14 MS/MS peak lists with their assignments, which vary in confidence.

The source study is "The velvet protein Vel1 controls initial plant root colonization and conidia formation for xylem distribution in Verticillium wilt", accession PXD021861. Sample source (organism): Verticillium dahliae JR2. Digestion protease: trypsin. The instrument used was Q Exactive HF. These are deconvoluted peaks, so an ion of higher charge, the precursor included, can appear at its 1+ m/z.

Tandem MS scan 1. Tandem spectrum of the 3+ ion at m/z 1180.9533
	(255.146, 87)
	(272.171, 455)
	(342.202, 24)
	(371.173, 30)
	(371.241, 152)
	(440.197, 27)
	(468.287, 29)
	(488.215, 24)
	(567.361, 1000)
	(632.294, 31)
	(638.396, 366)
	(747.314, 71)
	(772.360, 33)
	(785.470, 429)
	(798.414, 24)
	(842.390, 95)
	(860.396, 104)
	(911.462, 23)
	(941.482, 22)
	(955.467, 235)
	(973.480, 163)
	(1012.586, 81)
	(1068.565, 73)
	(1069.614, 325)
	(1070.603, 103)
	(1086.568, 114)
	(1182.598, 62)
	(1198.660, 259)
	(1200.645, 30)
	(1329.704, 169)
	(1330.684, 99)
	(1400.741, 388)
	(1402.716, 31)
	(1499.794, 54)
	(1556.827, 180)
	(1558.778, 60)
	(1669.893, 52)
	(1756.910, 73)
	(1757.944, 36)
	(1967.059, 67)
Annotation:
y2 +PR	272.171
y3 +V	371.241
y5 +PV	567.361
y6 +A	638.396
y7 +F	785.470
y9 +NI	1012.586
y10 +G	1069.614
y11 +E	1198.660
y12 +M	1329.704
y13 +A	1400.741
y14 +V	1499.794
y15 +G	1556.827
y16 +L	1669.893
y17 +S	1756.910
y19 +PL	1967.059
b7	632.294
b8 +D	747.314
b9 +L	860.396
b10 +L	973.480
b11 +L	1086.568
y2-NH3	255.146
b9-H2O	842.390
b10-H2O	955.467
b11-H2O	1068.565
DLL internal	342.202
C[Carbamidomethyl]PL internal	371.173
LDVC[Carbamidomethyl] internal	488.215
Sequences that fit:
* ATSAETADLLLLDVC[Carbamidomethyl]PLSLGVAMEGNIFAPVVPR at M+1 | 99%
Mods: carbamidomethylation on C15
Monoisotopic mass: 3538.8415 Da
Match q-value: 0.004
Measured neutral mass: 3539.838 Da (M+1 peak)

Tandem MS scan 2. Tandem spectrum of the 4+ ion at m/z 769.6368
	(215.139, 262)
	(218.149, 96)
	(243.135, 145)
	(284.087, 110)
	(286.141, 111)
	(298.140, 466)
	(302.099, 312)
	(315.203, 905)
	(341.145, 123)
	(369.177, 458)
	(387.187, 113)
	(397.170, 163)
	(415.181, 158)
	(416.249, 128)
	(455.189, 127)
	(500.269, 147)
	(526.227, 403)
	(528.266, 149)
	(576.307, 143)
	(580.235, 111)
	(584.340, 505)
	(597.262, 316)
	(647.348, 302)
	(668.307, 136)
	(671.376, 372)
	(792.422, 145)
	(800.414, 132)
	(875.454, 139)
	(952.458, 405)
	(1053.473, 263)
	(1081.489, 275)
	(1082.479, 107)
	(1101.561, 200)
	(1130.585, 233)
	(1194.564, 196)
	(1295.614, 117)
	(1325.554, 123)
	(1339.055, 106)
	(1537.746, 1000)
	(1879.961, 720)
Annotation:
y2 +AK	218.149
y3 +P	315.203
y4 +T	416.249
y6 +PA	584.340
y7 +S	671.376
y8 +E	800.414
y18	1879.961
b3 +EGD	302.099
b4 +I	415.181
b5 +L	528.266
b11	1053.473
b3-H2O	284.087
b4-H2O	397.170
a4	387.187
a5	500.269
GDI internal	286.141
PAE internal	298.140
PN[Deamidated]GA internal	341.145
APAE internal	369.177
PN[Deamidated]GAN internal	455.189
PN[Deamidated]GANA internal	526.227
Sequences that fit:
* EGDILPN[Deamidated]GANAAAPAEPVKQTTQESPATPAK at M+1 | 40%
* EGDILPNGANAAAPAEPVKQ[Deamidated]TTQESPATPAK at M+1 | 30%
* EGDILPNGAN[Deamidated]AAAPAEPVKQTTQESPATPAK at M+1 | 5%
* EGDILPNGANAAAPAEPVKQTTQ[Deamidated]ESPATPAK at M+1 | 5%
Measured neutral mass: 3074.518 Da (M+1 peak)

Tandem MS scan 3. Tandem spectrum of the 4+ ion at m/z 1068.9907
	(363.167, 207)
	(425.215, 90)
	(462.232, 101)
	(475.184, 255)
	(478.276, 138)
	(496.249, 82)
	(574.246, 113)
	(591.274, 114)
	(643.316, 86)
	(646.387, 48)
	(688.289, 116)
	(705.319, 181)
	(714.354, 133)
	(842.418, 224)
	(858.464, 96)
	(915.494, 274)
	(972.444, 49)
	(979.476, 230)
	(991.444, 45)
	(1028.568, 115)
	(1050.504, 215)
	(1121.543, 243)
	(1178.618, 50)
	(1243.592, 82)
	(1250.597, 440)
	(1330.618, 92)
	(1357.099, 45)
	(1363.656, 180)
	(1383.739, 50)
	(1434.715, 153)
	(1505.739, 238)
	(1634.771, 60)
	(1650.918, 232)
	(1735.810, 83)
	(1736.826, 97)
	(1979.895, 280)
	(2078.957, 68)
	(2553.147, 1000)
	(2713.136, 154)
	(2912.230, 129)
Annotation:
y3 +SYR	425.215
y4 +A	496.249
y5 +F	643.316
y6 +A	714.354
y7 +Q	842.418
y8 +H	979.476
y9 +A	1050.504
y10 +A	1121.543
y11 +E	1250.597
y12 +I	1363.656
y13 +A	1434.715
y14 +A	1505.739
y15 +E	1634.771
y16 +T	1735.810
y18 +ED	1979.895
y23	2553.147
y24 +C[Carbamidomethyl]	2713.136
y24^2	1357.099
y26 +AQ	2912.230
b3 +TFN	363.167
b4 +V	462.232
b5 +E	591.274
b6 +N	705.319
b19	2078.957
b5-NH3	574.246
b6-NH3	688.289
b9-H2O	972.444
b12-H2O	1243.592
PDFD internal	475.184
y16 M+1	1736.826
Sequences that fit:
* TFNVENPSTLASVAQC[Carbamidomethyl]PDFDVEDTEAAIEAAHQAFASYR at M+1 | 95%
Mods: carbamidomethylation on C16
Monoisotopic mass: 4270.9389 Da
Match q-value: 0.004
Source protein: Succinate-semialdehyde dehydrogenase (BJF96_g9583, A0A2J8BQQ1)
Measured neutral mass: 4271.934 Da (M+1 peak)

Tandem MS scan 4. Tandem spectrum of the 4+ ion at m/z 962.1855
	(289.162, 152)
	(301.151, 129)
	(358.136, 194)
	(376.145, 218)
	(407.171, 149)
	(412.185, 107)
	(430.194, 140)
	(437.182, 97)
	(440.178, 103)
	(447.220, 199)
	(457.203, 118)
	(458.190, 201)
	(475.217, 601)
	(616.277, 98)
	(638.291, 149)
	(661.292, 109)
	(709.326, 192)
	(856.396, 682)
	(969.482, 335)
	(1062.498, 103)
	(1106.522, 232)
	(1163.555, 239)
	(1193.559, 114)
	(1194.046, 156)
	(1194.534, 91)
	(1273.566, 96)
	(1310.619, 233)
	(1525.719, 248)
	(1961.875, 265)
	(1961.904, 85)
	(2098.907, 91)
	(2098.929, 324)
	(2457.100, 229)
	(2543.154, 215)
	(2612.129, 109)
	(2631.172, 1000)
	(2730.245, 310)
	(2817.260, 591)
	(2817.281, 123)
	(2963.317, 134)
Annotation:
y2 +NR	289.162
y5 +YGE	638.291
y6 +A	709.326
y7 +F	856.396
y8 +I	969.482
y9 +H	1106.522
y10 +G	1163.555
y11 +F	1310.619
y13 +SQ	1525.719
y17	1961.875
y18 +H	2098.929
y21^2 +SSI	1193.559
y22 +A	2457.100
y24 +SS	2631.172
y25 +V	2730.245
y26 +S	2817.281
b4	376.145
b5 +V	475.217
b6 +W	661.292
b4-H2O	358.136
b5-H2O	457.203
b5-NH3	458.190
a5	447.220
SNV internal	301.151
WGY internal	407.171
Sequences that fit:
* SSSNVWGYFSVSSASSIHSFSDSQFGHIFAYGENR at M+1 | 99%
Mods: none
Monoisotopic mass: 3843.7190 Da
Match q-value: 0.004
Measured neutral mass: 3844.713 Da (M+1 peak)

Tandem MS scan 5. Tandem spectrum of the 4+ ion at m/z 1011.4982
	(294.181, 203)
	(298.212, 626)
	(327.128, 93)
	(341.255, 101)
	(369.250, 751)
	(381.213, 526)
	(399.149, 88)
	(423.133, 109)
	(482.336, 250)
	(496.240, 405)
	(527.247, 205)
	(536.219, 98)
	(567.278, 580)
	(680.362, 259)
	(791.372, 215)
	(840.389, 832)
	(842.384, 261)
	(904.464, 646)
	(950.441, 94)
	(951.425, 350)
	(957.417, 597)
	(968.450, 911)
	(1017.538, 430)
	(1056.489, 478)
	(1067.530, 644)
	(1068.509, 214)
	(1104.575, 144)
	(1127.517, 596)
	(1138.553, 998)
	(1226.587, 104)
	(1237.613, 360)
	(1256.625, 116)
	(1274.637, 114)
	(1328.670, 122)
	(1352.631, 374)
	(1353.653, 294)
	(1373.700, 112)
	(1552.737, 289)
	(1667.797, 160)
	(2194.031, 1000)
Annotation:
y2 +FK	294.181
y3 +S	381.213
y4 +D	496.240
y5 +A	567.278
y6 +I	680.362
y7 +C[Carbamidomethyl]	840.389
y8 +Q	968.450
y9 +V	1067.530
y10 +A	1138.553
y11 +V	1237.613
y15	1667.797
y20	2194.031
b3 +LAL	298.212
b4 +A	369.250
b5 +I	482.336
b8 +C[Carbamidomethyl]DF	904.464
b9 +L	1017.538
b10 +S	1104.575
y8-H2O	950.441
y8-NH3	951.425
b12-H2O	1274.637
b13-H2O	1373.700
a4	341.255
PADD internal	399.149
C[Carbamidomethyl]DF internal	423.133
PADDK internal	527.247
IC[Carbamidomethyl]DF internal	536.219
Sequences that fit:
* LALAIC[Carbamidomethyl]DFLSTSVADGTLPADDKDSIDVAVQC[Carbamidomethyl]IADSFK at M+1 | 99%
Mods: carbamidomethylation on C6 and carbamidomethylation on C32
Monoisotopic mass: 4040.9599 Da
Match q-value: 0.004
Measured neutral mass: 4041.964 Da (M+1 peak)

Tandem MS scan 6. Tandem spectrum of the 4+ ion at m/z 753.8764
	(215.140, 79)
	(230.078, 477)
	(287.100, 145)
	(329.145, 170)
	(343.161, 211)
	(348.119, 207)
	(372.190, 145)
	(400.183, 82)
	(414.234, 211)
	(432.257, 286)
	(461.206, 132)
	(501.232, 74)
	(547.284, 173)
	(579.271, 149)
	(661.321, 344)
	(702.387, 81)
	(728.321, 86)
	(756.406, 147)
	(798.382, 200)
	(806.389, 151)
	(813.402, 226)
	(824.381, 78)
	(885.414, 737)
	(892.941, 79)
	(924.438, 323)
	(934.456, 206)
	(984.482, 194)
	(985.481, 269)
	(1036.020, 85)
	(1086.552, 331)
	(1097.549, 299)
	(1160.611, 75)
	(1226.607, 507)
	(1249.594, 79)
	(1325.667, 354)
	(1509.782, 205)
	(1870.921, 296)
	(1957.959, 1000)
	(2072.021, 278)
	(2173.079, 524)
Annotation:
y4	432.257
y5 +D	547.284
y6 +N	661.321
y7 +H	798.382
y8 +S	885.414
y9 +V	984.482
y10 +I	1097.549
y11 +E	1226.607
y12 +V	1325.667
y15^2 +DGK	813.402
y18 +SSA	1870.921
y19 +S	1957.959
y20^2 +I	1036.020
y21^2 +T	1086.552
b3 +VN[Deamidated]N	329.145
b7	728.321
b8-NH3	824.381
b9-H2O	924.438
IT internal	215.140
N[Deamidated]N internal	230.078
N[Deamidated]NL internal	343.161
N[Deamidated]NLG internal	400.183
GKVE internal	414.234
Sequences that fit:
* VN[Deamidated]NLGDNITISSSADGKVEIVSHNDLSGR | 55%
* VNN[Deamidated]LGDNITISSSADGKVEIVSHNDLSGR | 40%
Positional isomers that this scan does not fully resolve.
Source protein: 60S ribosomal protein L22 (BJF96_g2677, A0A2J8CB22)
Measured neutral mass: 3011.476 Da

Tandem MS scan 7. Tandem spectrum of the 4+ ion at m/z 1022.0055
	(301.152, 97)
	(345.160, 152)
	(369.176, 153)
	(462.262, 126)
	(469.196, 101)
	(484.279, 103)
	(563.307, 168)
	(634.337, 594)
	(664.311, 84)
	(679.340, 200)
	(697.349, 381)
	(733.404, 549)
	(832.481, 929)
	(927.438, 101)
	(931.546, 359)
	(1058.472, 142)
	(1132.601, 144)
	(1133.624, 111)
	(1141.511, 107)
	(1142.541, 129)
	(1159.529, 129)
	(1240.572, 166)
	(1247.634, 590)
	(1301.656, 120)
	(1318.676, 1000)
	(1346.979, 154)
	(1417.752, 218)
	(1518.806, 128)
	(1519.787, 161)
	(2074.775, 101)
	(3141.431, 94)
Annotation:
y4	462.262
y5 +T	563.307
y6 +A	634.337
y7 +V	733.404
y8 +V	832.481
y9 +V	931.546
y11 +NS	1132.601
y12 +D	1247.634
y13 +A	1318.676
y14 +V	1417.752
y15 +T	1518.806
b4	369.176
b7 +QTV	697.349
b9 +TE	927.438
b10 +M	1058.472
b11 +T	1159.529
y13-NH3	1301.656
b7-H2O	679.340
b11-H2O	1141.511
b12-H2O	1240.572
NSV internal	301.152
C[Carbamidomethyl]AL internal	345.160
Sequences that fit:
* DGPVQTVTEMTVC[Carbamidomethyl]ALLEGAIETSYTVADNSVVVATDSIK at M+1 | 90%
Mods: carbamidomethylation on C13
Monoisotopic mass: 4082.9916 Da
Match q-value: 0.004
Source protein: Uricase (BJF96_g1871, A0A2J8EDF5)
Measured neutral mass: 4083.993 Da (M+1 peak)

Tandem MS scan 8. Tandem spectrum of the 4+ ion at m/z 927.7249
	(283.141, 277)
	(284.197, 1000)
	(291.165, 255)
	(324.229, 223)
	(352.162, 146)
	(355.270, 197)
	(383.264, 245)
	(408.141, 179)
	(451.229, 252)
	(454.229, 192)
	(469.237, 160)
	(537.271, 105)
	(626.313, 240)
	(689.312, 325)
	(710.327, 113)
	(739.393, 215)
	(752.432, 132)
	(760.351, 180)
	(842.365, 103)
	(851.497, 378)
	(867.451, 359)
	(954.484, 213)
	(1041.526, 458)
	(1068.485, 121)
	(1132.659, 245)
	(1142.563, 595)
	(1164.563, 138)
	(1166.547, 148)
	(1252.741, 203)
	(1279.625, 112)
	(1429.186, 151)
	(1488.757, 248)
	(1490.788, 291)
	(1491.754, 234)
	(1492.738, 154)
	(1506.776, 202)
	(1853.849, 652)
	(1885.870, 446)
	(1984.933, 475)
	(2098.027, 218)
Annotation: nothing assigned
Sequences that fit: not identified
Measured neutral mass: 3706.870 Da

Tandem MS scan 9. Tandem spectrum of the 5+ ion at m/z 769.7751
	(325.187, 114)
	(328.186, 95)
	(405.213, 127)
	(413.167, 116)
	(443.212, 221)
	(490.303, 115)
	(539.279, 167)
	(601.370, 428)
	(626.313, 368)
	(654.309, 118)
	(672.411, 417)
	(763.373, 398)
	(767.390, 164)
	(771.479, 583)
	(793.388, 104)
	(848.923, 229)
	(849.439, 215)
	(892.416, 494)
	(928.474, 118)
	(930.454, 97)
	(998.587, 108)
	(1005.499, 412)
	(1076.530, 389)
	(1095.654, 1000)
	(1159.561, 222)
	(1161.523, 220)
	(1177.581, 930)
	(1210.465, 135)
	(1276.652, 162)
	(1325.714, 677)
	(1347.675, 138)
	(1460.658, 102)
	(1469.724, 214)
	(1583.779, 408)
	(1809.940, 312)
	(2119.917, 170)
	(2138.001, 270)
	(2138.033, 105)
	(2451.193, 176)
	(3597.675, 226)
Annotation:
y5	539.279
y6 +S	626.313
y7 +H	763.373
y8 +E	892.416
y9 +L	1005.499
y10 +A	1076.530
y11 +T	1177.581
y12 +V	1276.652
y13 +A	1347.675
y20	2138.033
y32	3597.675
y11-H2O	1159.561
Sequences that fit:
* FVEELIDHC[Carbamidomethyl]PTDLHPM[Oxidation]AQFSLAVTALEHSSSFAK at M+1 | 85%
Mods: carbamidomethylation on C9 and oxidation on M16
Monoisotopic mass: 3842.8284 Da
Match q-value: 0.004
Source protein: Citrate synthase (BJF96_g5019, A0A2J8E507)
Measured neutral mass: 3843.839 Da (M+1 peak)

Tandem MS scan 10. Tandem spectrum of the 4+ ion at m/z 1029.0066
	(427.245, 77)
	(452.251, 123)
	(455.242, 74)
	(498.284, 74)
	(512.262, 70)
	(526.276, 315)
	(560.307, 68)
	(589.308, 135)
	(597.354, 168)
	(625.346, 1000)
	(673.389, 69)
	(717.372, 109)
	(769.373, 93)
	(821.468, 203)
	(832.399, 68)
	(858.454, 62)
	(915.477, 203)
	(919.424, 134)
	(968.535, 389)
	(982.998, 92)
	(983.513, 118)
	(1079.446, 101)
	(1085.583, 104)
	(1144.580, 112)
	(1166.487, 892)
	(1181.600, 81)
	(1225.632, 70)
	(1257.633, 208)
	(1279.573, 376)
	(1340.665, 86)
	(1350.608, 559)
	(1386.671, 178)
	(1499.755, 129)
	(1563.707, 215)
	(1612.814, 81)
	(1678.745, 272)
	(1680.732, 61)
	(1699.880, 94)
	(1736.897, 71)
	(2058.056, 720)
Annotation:
y4	452.251
y5 +H	589.308
y6 +Q	717.372
y7 +D	832.399
y8 +S	919.424
y9 +C[Carbamidomethyl]	1079.446
y10 +S	1166.487
y11 +I	1279.573
y12 +A	1350.608
y15 +GGV	1563.707
y16 +N[Deamidated]	1678.745
b4	455.242
b5 +A	526.276
b6 +V	625.346
b8 +PV	821.468
b9 +F	968.535
b16	1736.897
b18^2 +LD	982.998
a4	427.245
a5	498.284
a6	597.354
Sequences that fit:
* LFGHAVPVFPDDKEAILDLASAQN[Deamidated]GGVAISC[Carbamidomethyl]SDQHFGTK | 85%
Mods: deamidation on N24 and carbamidomethylation on C31
Monoisotopic mass: 4111.9949 Da
Precursor error: +0.6 ppm
Measured neutral mass: 4111.997 Da

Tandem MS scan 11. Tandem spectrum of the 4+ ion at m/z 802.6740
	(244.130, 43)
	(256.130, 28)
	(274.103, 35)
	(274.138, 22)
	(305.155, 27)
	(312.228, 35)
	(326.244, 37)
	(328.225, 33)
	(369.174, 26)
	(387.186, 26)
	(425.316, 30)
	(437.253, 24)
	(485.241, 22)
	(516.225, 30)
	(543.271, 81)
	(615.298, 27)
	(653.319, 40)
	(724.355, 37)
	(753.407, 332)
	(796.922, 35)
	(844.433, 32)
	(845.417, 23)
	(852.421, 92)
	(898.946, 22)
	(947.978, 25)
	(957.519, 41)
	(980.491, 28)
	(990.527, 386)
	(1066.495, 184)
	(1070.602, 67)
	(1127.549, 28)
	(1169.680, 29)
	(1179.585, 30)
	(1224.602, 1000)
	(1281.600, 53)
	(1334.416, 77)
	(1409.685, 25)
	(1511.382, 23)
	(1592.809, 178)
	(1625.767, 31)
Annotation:
y3 +YVR	437.253
y5 +SE	653.319
y6 +A	724.355
y7 +Q	852.421
y8 +Q	980.491
y9 +F	1127.549
y10 +P	1224.602
y13 +SEK[Carbamidomethyl]	1625.767
y16^2 +VAV	947.978
b3 +AAT	244.130
VLL internal	326.244
AVSE internal	387.186
Sequences that fit:
* AATPDGLGPHAVLLVAVSEK[Carbamidomethyl]PFQQASEYVR | 30%
* AATPDGLGPHAVLLVAVSE[Carbamidomethyl]KPFQQASEYVR | 10%
Positional isomers that this scan does not fully resolve.
Measured neutral mass: 3206.667 Da

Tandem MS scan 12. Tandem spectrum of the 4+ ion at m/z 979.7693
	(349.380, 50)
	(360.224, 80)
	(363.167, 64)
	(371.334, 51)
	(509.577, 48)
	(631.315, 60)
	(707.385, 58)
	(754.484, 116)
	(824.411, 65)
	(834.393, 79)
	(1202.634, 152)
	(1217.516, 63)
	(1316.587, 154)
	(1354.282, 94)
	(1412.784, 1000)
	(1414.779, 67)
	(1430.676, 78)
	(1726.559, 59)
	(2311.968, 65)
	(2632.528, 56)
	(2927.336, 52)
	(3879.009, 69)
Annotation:
y4	360.224
y8	754.484
y12	1202.634
y14 +PL	1412.784
b8	834.393
b12	1217.516
b13 +V	1316.587
b6-NH3	631.315
YAQ internal	363.167
Sequences that fit:
* SIGNYIADPDGNVLLDVYAQIASIPLGYNNPALIAAAK at M+1 | 60%
Measured neutral mass: 3915.048 Da (M+1 peak)

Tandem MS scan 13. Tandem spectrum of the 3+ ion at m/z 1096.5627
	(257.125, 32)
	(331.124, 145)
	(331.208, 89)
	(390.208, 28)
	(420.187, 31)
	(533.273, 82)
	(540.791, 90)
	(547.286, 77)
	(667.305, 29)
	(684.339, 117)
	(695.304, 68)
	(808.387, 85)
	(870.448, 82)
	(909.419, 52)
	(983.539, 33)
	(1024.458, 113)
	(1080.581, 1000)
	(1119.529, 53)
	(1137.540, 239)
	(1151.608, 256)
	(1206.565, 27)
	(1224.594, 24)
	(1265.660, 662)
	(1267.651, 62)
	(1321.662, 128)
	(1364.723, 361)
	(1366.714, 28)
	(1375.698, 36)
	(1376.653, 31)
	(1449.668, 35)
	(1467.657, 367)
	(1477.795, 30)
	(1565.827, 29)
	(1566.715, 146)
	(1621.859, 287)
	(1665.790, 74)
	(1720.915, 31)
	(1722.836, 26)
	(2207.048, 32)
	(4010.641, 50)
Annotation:
y3 +GVR	331.208
y5 +SE	547.286
y6 +H	684.339
y8 +SV	870.448
y9 +L	983.539
y10 +P	1080.581
y10^2	540.791
y11 +A	1151.608
y12 +N	1265.660
y13 +V	1364.723
y14 +L	1477.795
y16 +GS	1621.859
y17 +V	1720.915
b6	695.304
b7 +L	808.387
b8 +T	909.419
b9 +D	1024.458
b10 +I	1137.540
b11 +S	1224.594
b14 +GAD	1467.657
b15 +V	1566.715
b16 +V	1665.790
b17 +G	1722.836
b22	2207.048
y6-NH3	667.305
b10-H2O	1119.529
b11-H2O	1206.565
b14-H2O	1449.668
SGAD internal	331.124
Sequences that fit:
* EGEIEHLTDISGADVVGSLVNAPLSVHSEGVR at M+1 | 99%
Mods: none
Monoisotopic mass: 3285.6477 Da
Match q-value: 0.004
Measured neutral mass: 3286.666 Da (M+1 peak)

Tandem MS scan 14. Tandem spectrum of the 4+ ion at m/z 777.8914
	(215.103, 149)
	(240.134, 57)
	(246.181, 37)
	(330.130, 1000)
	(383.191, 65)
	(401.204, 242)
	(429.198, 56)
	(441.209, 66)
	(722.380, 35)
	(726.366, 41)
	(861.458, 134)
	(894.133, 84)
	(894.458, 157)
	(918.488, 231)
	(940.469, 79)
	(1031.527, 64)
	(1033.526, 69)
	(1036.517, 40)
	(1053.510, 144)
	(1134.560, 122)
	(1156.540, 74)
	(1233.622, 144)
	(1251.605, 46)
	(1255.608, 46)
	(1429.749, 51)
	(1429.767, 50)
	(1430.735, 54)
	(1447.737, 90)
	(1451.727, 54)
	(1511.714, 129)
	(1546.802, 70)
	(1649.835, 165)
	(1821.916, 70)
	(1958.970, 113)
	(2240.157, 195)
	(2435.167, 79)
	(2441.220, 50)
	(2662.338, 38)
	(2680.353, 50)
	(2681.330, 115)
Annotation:
y2 +VK	246.181
y9	861.458
y10 +G	918.488
y12 +TD[Cation:Na]	1156.540
y13 +V	1255.608
y15 +PV	1451.727
y15^2	726.366
y17 +PT	1649.835
y19 +TA	1821.916
y20 +H	1958.970
y21^2 +L	1036.517
y23 +PA	2240.157
y25 +SN	2441.220
y28 +PAA	2680.353
y28^3	894.133
y30^2 +DV	1447.737
b2 +VD	215.103
b3 +D	330.130
b4 +V	429.198
y28-H2O	2662.338
a4	401.204
PAA internal	240.134
DVPA internal	383.191
PAASN internal	441.209
Sequences that fit:
* VDDVPAASNPALHTAPTPVVTDGPSTTSAAVK with a sodium ion in place of a proton (+21.982 Da); the site is not settled | 40%
Measured neutral mass: 3107.536 Da